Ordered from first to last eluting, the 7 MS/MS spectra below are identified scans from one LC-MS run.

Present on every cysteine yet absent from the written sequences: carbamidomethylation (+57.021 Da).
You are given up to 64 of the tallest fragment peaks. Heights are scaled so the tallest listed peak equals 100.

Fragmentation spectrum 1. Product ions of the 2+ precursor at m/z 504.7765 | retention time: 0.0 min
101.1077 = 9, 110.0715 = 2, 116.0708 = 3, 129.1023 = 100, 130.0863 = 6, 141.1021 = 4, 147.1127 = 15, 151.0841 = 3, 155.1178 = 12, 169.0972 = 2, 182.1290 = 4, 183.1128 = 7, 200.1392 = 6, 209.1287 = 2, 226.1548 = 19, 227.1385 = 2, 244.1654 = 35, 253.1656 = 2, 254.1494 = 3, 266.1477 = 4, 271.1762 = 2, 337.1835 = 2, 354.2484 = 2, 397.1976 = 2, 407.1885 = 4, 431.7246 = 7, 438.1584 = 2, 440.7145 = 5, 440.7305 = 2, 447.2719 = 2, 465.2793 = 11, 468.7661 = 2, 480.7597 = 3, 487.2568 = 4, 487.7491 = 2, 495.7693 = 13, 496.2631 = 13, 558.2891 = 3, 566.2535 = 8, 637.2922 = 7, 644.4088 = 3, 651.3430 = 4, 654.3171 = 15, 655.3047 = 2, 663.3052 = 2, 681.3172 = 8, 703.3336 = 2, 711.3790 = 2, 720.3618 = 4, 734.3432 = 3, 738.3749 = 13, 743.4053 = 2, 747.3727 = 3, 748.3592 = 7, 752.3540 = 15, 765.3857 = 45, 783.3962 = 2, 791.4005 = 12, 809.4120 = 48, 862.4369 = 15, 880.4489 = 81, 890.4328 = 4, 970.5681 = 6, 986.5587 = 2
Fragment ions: 147.1127 y1, 244.1654 y2, 651.3430 y6, 738.3749 y7, 809.4120 y8, 880.4489 y9, 440.7305 y9++, 200.1392 b2, 271.1762 b3, 566.2535 b6, 637.2922 b7, 765.3857 b8, 862.4369 b9, 431.7246 b9++, 129.1023 y1-H2O, 130.0863 y1-NH3, 226.1548 y2-H2O, 227.1385 y2-NH3, 354.2484 y3-H2O, 720.3618 y7-H2O, 791.4005 y8-H2O, 182.1290 b2-H2O, 183.1128 b2-NH3, 253.1656 b3-H2O, 254.1494 b3-NH3, 747.3727 b8-H2O, 748.3592 b8-NH3, 101.1077 a1, 495.7693 precursor-H2O++, 496.2631 precursor-NH3++
ID: KAASGEAKPK with a sodium ion in place of a proton (+21.982 Da) (unlocalised) - probable, 90%

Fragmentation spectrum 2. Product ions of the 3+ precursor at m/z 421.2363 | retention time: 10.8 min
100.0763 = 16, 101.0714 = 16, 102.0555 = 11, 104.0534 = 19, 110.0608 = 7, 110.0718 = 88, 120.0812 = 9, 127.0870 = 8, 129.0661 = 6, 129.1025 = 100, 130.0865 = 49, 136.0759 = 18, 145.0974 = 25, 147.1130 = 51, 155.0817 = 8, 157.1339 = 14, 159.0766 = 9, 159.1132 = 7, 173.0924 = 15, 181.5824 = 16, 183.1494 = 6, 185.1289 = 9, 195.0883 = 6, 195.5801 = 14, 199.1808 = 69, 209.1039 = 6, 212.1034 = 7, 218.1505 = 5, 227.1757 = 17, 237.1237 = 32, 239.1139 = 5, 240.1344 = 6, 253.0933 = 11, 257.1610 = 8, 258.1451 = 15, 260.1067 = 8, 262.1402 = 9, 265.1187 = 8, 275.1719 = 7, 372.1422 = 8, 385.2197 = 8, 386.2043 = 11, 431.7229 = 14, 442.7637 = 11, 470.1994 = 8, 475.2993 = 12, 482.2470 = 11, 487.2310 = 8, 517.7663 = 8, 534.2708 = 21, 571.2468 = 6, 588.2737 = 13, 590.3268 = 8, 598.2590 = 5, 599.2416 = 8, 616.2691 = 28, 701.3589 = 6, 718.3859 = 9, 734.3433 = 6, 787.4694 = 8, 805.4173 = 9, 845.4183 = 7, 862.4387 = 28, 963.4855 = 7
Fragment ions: 147.1130 y1, 218.1505 y2, 475.2993 y4, 590.3268 y5, 718.3859 y6, 805.4173 y7, 862.4387 y8, 431.7229 y8++, 963.4855 y9, 482.2470 y9++, 517.7663 y10++, 227.1757 b2, 129.1025 y1-H2O, 130.0865 y1-NH3, 701.3589 y6-NH3, 845.4183 y8-NH3, 199.1808 a2, 101.0714 Imm-Q
ID: LLATGSQDRTAK picked at isotope +1 - confident, 99%

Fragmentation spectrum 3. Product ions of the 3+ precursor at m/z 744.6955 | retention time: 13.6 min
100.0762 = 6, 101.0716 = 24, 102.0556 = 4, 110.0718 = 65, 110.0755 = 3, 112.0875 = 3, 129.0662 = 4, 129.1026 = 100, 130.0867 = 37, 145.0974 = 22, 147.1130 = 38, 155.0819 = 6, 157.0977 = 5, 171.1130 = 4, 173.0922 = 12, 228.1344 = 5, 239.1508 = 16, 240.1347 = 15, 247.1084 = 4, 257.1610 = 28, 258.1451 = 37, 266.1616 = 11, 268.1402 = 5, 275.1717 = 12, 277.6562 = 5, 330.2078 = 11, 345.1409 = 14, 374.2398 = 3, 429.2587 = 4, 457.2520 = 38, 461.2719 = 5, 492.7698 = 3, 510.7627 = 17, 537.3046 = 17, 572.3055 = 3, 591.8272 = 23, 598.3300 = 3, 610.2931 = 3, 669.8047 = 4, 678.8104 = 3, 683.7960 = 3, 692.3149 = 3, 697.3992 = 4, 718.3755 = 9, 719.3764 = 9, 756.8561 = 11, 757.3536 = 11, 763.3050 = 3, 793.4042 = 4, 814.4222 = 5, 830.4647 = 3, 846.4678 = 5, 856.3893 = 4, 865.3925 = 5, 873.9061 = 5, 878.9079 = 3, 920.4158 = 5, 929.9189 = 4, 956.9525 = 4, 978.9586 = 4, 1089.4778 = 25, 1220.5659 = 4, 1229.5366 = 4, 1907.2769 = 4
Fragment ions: 147.1130 y1, 275.1717 y2, 374.2398 y3, 718.3755 y6, 846.4678 y7, 173.0922 b2, 457.2520 b4, 277.6562 b5++, 814.4222 b7, 1089.4778 b9, 756.8561 b13++, 129.1026 y1-H2O, 130.0867 y1-NH3, 257.1610 y2-H2O, 258.1451 y2-NH3, 878.9079 y15-NH3++, 956.9525 y16-NH3++, 155.0819 b2-H2O, 1229.5366 b11-H2O, 683.7960 b12-H2O++, 920.4158 b16-NH3++, 145.0974 a2, 429.2587 a4, 228.1344 int QV, 266.1616 int HK, 345.1409 int SEQ, 101.0716 Imm-Q, 102.0556 Imm-E, 110.0718 Imm-H, 112.0875 Imm-R-NH3, 719.3764 y6 M+1, 757.3536 b13++ M+1
ID: ATQRPPYCDGTHKSEQVQK picked at isotope +2 - confident, 99%

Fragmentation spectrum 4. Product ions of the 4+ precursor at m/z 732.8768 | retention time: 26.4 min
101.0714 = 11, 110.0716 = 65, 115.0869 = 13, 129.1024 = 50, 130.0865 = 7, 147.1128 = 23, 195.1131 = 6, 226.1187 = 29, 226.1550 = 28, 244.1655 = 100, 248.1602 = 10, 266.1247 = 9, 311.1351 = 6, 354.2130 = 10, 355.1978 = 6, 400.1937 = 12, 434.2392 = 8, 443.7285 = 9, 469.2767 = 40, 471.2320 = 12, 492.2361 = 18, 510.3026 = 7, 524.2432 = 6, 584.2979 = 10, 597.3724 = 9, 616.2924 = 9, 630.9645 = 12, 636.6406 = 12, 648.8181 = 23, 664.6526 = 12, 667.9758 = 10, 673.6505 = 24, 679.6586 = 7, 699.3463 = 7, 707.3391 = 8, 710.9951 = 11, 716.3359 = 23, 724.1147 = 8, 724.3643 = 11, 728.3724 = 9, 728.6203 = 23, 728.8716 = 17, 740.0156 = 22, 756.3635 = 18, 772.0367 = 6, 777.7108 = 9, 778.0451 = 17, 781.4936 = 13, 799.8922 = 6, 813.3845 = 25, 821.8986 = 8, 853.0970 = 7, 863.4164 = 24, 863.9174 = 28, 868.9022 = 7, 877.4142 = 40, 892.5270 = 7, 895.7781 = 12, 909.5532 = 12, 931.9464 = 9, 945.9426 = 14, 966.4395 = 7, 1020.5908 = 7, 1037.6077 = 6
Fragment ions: 147.1128 y1, 244.1655 y2, 469.2767 y4, 597.3724 y5, 781.4936 y7, 909.5532 y8, 1037.6077 y9, 400.1937 b3, 471.2320 b4, 492.2361 b9++, 584.2979 b11++, 648.8181 b12++, 699.3463 b13++, 756.3635 b14++, 813.3845 b15++, 877.4142 b16++, 945.9426 b17++, 630.9645 b17+++, 673.6505 b18+++, 716.3359 b19+++, 740.0156 b20+++, 777.7108 b21+++, 129.1024 y1-H2O, 130.0865 y1-NH3, 226.1550 y2-H2O, 354.2130 y3-H2O, 355.1978 y3-NH3, 892.5270 y8-NH3, 1020.5908 y9-NH3, 966.4395 b9-NH3, 868.9022 b16-NH3++, 728.3724 precursor-NH3++++, 226.1187 int PQ, 266.1247 int QH, 101.0714 Imm-Q, 110.0716 Imm-H, 728.6203 precursor-NH3++++ M+1, 728.8716 precursor-NH3++++ M+2, 778.0451 b21+++ M+1
ID: RNEAPGSRDLAETNNQHQQALKPQPK picked at isotope +1 - confident, 99%

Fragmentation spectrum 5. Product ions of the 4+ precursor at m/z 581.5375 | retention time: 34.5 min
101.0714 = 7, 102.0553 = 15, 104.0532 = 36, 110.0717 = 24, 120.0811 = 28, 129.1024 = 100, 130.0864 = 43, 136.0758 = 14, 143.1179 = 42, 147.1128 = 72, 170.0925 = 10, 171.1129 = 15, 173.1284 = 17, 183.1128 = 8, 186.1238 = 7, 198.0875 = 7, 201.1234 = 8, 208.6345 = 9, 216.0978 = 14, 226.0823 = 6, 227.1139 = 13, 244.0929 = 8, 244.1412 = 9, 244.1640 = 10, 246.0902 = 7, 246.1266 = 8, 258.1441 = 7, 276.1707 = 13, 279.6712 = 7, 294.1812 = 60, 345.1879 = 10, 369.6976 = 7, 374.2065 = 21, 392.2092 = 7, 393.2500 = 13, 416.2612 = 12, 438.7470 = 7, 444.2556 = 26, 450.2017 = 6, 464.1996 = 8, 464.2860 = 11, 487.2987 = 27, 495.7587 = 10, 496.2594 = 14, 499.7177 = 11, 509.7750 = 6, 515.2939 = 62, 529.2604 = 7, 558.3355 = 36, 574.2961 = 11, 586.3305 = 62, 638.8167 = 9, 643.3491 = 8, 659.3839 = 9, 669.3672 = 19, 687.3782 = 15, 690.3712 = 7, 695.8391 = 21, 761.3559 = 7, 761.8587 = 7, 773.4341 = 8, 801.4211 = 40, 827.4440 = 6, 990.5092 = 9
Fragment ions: 147.1128 y1, 294.1812 y2, 393.2500 y3, 464.2860 y4, 509.7750 y9++, 574.2961 y10++, 638.8167 y11++, 695.8391 y12++, 761.3559 y13++, 244.1412 b2, 345.1879 b3, 444.2556 b4, 515.2939 b5, 586.3305 b6, 687.3782 b7, 801.4211 b8, 129.1024 y1-H2O, 130.0864 y1-NH3, 276.1707 y2-H2O, 827.4440 y7-NH3, 227.1139 b2-NH3, 669.3672 b7-H2O, 392.2092 b8-H2O++, 416.2612 a4, 487.2987 a5, 558.3355 a6, 659.3839 a7, 143.1179 int VA-CO, 171.1129 int VA, 173.1284 int TV-CO, 183.1128 int TV-H2O, 198.0875 int TN-H2O, 201.1234 int TV, 216.0978 int TN, 226.0823 int NE-H2O, 244.0929 int NE, 246.0902 int NM, 102.0553 Imm-E, 104.0532 Imm-M, 110.0717 Imm-H, 120.0811 Imm-F, 761.8587 y13++ M+1
ID: SRTVAATNMNEESSRSHAVFK picked at isotope +1 - confident, 99%

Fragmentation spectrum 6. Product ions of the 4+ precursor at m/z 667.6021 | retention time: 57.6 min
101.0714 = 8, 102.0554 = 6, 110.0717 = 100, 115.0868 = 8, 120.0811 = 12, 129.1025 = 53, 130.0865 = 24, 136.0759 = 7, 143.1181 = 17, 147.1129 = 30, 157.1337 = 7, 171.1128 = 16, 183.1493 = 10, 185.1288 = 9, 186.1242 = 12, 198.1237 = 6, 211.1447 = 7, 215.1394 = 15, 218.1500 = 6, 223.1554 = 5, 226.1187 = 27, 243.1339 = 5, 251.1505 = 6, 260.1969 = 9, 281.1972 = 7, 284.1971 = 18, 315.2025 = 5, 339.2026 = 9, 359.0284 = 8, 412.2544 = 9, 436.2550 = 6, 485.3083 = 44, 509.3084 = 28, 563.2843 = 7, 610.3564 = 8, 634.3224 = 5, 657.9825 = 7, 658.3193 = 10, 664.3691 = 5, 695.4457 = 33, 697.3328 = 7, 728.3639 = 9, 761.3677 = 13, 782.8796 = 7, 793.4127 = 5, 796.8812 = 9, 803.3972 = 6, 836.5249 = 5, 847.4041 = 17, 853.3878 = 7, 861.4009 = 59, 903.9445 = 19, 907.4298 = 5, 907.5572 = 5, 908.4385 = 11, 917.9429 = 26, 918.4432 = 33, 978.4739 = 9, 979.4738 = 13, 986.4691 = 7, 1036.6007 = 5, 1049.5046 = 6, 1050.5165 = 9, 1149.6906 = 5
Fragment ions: 147.1129 y1, 260.1969 y2, 485.3083 y4, 695.4457 y6, 697.3328 b13++, 761.3677 b14++, 796.8812 b15++, 861.4009 b16++, 917.9429 b17++, 986.4691 b18++, 657.9825 b18+++, 129.1025 y1-H2O, 130.0865 y1-NH3, 183.1493 int PL-CO, 198.1237 int PQ-CO, 211.1447 int PL, 215.1394 int EL-CO, 223.1554 int LH-CO, 226.1187 int PQ, 243.1339 int EL, 251.1505 int LH, 339.2026 int LPQ, 436.2550 int PLPQ, 101.0714 Imm-Q, 102.0554 Imm-E, 110.0717 Imm-H, 120.0811 Imm-F, 658.3193 b18+++ M+1, 918.4432 b17++ M+1
ID: RSQGSSQFRSQGSQAELHPLPQLK picked at isotope +1 - probable, 90%

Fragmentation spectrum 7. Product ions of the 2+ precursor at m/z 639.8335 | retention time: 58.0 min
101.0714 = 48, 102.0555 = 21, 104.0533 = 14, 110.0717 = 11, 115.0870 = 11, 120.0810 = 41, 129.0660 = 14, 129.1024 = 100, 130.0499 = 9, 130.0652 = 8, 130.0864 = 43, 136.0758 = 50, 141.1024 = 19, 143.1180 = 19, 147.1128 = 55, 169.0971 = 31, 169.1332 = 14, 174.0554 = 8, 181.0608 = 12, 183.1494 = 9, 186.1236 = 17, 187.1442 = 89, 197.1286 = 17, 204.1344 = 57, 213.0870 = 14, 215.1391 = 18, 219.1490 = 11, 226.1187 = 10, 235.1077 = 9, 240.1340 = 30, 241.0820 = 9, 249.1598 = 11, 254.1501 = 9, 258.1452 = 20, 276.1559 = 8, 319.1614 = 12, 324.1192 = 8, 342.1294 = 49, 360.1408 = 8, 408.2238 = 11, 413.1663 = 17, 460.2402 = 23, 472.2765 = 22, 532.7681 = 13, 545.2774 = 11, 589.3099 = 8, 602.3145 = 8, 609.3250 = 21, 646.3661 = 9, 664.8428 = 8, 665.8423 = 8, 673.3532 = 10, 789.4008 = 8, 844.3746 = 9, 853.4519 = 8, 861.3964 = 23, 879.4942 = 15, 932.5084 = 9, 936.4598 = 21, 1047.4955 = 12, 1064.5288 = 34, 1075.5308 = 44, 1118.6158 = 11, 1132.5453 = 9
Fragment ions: 147.1128 y1, 204.1344 y2, 319.1614 y3, 789.4008 y6, 1064.5288 y8, 532.7681 y8++, 589.3099 y9++, 215.1391 b2, 646.3661 b5, 1075.5308 b8, 1132.5453 b9, 129.1024 y1-H2O, 130.0864 y1-NH3, 186.1236 y2-H2O, 1047.4955 y8-NH3, 197.1286 b2-H2O, 187.1442 a2, 101.0714 Imm-Q, 120.0810 Imm-F
ID: TLQFRQWN(deam)GK - confident, 99%

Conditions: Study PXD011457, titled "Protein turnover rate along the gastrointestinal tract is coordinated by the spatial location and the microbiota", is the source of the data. The sample under study is from Mus musculus. Recorded for this sample: fraction: SAX fraction pH 11. Peptides were generated by digestion with trypsin. The peptide ions were fragmented by HCD.